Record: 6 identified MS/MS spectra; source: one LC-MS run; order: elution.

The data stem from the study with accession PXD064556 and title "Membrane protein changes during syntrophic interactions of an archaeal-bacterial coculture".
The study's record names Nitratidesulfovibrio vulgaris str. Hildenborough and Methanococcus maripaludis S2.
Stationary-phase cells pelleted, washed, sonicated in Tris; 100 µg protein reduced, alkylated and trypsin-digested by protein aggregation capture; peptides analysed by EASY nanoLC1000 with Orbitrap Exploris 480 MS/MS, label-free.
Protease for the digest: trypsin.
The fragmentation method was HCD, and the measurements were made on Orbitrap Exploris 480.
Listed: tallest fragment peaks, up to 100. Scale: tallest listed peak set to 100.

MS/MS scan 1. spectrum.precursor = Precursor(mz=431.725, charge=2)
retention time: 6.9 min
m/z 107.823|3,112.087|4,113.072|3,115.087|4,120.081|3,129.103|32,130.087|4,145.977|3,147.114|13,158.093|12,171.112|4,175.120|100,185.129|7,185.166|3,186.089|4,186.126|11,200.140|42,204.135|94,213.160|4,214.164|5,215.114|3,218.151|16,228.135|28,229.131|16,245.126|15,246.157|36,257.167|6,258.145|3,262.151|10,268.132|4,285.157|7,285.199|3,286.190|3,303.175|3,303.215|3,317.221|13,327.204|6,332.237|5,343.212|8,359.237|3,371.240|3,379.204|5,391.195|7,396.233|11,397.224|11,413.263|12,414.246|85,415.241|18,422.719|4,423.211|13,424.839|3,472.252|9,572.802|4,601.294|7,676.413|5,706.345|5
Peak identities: [(175.12, "y1 +R"), (262.15, "y2 +S"), (391.20, "y3 +E"), (706.35, "y6 +LSD"), (472.25, "b4"), (601.29, "b5 +E"), (158.09, "y1-NH3"), (245.13, "y2-NH3"), (422.72, "prec-H2O 2+"), (423.21, "prec-NH3 2+"), (112.09, "R-NH3 immonium")]
Top hit: RLSDESR 85%

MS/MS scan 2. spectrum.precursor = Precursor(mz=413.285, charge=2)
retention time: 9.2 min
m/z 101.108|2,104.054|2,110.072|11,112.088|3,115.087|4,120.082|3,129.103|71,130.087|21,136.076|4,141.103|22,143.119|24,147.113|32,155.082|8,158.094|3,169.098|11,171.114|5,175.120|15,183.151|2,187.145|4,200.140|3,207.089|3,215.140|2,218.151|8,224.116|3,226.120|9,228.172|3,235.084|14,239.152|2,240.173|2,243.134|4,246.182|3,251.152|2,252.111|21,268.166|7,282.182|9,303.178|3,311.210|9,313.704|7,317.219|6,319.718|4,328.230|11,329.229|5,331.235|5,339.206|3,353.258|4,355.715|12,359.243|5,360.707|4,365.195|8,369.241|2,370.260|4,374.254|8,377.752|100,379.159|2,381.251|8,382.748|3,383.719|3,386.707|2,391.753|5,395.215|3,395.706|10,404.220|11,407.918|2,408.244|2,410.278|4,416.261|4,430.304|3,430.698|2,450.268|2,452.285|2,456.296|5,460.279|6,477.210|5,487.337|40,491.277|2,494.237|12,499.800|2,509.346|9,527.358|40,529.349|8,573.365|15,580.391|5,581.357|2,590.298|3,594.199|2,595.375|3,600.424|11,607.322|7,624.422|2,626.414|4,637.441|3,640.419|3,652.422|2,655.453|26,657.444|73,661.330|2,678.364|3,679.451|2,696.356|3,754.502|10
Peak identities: [(147.11, "y1 +K"), (246.18, "y2 +V"), (317.22, "y3 +A"), (430.30, "y4 +I"), (527.36, "y5 +P"), (655.45, "y6 +K"), (328.23, "y6 2+"), (171.11, "b2 +AV"), (509.35, "b5 +KPI"), (679.45, "b7 +AV"), (129.10, "y1-H2O"), (130.09, "y1-NH3"), (228.17, "y2-H2O"), (319.72, "y6-NH3 2+"), (282.18, "b3-NH3"), (143.12, "a2"), (381.25, "int(PIAV)"), (410.28, "int(KPIA)"), (101.11, "K immonium")]
Top hit: AVKPIAVK 99%

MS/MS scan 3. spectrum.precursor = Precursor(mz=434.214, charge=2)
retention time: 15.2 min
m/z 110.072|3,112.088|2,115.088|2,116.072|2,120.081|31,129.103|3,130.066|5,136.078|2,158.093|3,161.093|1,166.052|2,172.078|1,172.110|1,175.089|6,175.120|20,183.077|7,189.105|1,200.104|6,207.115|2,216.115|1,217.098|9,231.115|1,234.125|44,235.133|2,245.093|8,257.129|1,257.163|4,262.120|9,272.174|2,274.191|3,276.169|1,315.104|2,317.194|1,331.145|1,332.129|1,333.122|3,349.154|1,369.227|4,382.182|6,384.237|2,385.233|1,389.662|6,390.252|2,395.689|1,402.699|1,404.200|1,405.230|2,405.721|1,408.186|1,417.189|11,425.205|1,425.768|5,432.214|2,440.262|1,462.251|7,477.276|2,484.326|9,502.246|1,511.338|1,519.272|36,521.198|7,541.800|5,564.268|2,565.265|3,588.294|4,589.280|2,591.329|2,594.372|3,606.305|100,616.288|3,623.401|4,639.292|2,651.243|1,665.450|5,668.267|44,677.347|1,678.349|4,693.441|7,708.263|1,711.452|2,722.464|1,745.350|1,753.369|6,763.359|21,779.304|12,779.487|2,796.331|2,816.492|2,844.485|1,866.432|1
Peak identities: [(175.12, "y1 +R"), (274.19, "y2 +V"), (405.23, "y3 +M"), (462.25, "y4 +G"), (519.27, "y5 +G"), (606.31, "y6 +S"), (753.37, "y7 +F"), (262.12, "b2 +NF"), (349.15, "b3 +S"), (158.09, "y1-NH3"), (257.16, "y2-NH3"), (502.25, "y5-NH3"), (588.29, "y6-H2O"), (589.28, "y6-NH3"), (245.09, "b2-NH3"), (331.15, "b3-H2O"), (332.13, "b3-NH3"), (234.13, "a2"), (425.21, "prec-H2O 2+"), (231.12, "int(MV)"), (333.12, "int(SGGM)"), (112.09, "R-NH3 immonium"), (120.08, "F immonium")]
Top hit: NFSGGMVR 99%
Likely also present: RLGLAAPHHEVLAPPR [z=4] - y2 272.17, y3 369.23, y4 440.26, b5 511.34, b8 816.49

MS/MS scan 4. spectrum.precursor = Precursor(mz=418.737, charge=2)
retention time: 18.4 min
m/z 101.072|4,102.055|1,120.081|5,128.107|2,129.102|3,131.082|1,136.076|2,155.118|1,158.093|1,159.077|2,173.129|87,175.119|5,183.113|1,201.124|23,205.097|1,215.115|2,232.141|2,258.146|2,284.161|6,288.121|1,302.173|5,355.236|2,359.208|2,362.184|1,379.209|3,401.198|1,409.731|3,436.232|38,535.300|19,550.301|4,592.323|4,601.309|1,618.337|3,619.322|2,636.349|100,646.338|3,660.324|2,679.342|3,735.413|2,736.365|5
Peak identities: [(175.12, "y1 +R"), (232.14, "y2 +G"), (379.21, "y3 +F"), (436.23, "y4 +G"), (535.30, "y5 +V"), (636.35, "y6 +T"), (735.41, "y7 +V"), (201.12, "b2 +TV"), (302.17, "b3 +T"), (158.09, "y1-NH3"), (215.12, "y2-NH3"), (362.18, "y3-NH3"), (618.34, "y6-H2O"), (619.32, "y6-NH3"), (359.21, "y7-H2O 2+"), (183.11, "b2-H2O"), (284.16, "b3-H2O"), (173.13, "a2"), (409.73, "prec-H2O 2+"), (205.10, "int(GF)"), (258.15, "int(TVG)"), (120.08, "F immonium")]
Top hit: TVTVGFGR 99%
Likely also present: TGELFDR [z=2] - b2 159.08, b3 288.12, y4 550.30, y5 679.34, y6 736.37

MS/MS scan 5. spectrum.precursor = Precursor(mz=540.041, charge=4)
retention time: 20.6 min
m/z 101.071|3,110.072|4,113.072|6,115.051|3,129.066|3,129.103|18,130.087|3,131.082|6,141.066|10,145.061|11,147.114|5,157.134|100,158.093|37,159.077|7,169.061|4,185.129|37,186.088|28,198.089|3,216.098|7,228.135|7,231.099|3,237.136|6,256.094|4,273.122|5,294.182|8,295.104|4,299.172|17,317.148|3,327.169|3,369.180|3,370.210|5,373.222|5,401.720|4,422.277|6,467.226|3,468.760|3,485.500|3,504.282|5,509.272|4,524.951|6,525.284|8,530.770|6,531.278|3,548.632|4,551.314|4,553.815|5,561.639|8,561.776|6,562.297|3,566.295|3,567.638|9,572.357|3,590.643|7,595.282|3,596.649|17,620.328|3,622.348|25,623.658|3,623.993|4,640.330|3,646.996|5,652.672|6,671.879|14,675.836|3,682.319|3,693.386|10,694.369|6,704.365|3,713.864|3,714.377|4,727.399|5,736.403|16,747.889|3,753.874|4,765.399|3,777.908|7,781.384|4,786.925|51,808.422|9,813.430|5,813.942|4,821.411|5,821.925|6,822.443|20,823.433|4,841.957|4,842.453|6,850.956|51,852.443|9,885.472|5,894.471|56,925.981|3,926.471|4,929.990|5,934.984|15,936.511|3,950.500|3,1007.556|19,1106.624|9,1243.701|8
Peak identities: [(147.11, "y1 +K"), (294.18, "y2 +F"), (422.28, "y3 +K"), (551.31, "y4 +E"), (808.42, "y7 +DAA"), (936.51, "y8 +K"), (468.76, "y8 2+"), (1007.56, "y9 +A"), (504.28, "y9 2+"), (1106.62, "y10 +V"), (553.82, "y10 2+"), (671.88, "y12 2+ +VH"), (736.40, "y13 2+ +E"), (786.93, "y14 2+ +T"), (524.95, "y14 3+"), (822.44, "y15 2+ +A"), (548.63, "y15 3+"), (850.96, "y16 2+ +G"), (567.64, "y16 3+"), (894.47, "y17 2+ +S"), (596.65, "y17 3+"), (929.99, "y18 2+ +A"), (620.33, "y18 3+"), (185.13, "b2 +AL"), (299.17, "b3 +N"), (370.21, "b4 +A"), (129.10, "y1-H2O"), (130.09, "y1-NH3"), (727.40, "y13-H2O 2+"), (813.43, "y15-H2O 2+"), (841.96, "y16-H2O 2+"), (885.47, "y17-H2O 2+"), (157.13, "a2"), (101.07, "int(GA-CO)"), (129.07, "int(GA)"), (131.08, "int(AS-CO)"), (141.07, "int(AS-H2O)"), (145.06, "int(SG)"), (158.09, "int(NA-CO)"), (159.08, "int(AS)"), (186.09, "int(NA)"), (198.09, "int(ASG-H2O)"), (216.10, "int(ASG)"), (228.14, "int(LN)"), (231.10, "int(TE)"), (237.14, "int(VH)"), (273.12, "int(NAS)"), (317.15, "int(SGAT)"), (467.23, "int(TEVH)"), (110.07, "H immonium"), (525.28, "y14 3+ isotope"), (842.45, "y16-H2O 2+ isotope")]
Top hit: ALNASGATEVHVAKDAAEKFK 99%

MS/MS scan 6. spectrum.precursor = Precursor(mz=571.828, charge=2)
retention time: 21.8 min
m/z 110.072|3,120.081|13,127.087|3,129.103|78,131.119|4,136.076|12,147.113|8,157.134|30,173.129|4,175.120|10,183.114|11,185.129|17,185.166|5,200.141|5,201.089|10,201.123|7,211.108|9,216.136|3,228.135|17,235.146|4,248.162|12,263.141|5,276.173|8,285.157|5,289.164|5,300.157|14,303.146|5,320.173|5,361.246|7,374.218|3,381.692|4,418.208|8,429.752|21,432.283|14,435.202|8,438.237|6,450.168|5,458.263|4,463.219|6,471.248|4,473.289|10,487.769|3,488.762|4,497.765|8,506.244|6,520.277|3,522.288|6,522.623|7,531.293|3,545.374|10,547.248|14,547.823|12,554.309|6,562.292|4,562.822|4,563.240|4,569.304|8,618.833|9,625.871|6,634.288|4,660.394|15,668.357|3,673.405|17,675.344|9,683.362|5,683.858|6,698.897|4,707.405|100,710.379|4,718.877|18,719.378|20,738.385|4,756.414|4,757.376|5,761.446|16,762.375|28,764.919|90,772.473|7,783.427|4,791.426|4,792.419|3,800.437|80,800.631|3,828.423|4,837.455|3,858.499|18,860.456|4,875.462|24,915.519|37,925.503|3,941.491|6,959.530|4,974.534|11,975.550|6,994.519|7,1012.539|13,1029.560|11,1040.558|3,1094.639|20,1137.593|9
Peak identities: [(147.11, "y1 +K"), (248.16, "y2 +T"), (361.25, "y3 +L"), (432.28, "y4 +A"), (660.39, "y6 +DI"), (761.45, "y7 +T"), (858.50, "y8 +P"), (429.75, "y8 2+"), (915.52, "y9 +G"), (458.26, "y9 2+"), (1029.56, "y10 +N"), (228.14, "b2 +LN"), (285.16, "b3 +G"), (129.10, "y1-H2O"), (1012.54, "y10-NH3"), (211.11, "b2-NH3"), (200.14, "a2"), (562.82, "prec-H2O 2+")]
Top hit: LNGPTDIALTK 99%
Likely also present: FKAEVYVLSKEEGGR [z=3] - y1 175.12, b2 276.17, y3 289.16, y4 418.21, y5 547.25, y6 675.34, b6 738.39, y7 762.38, b7 837.46, y8 875.46, y9 974.53, y10 1137.59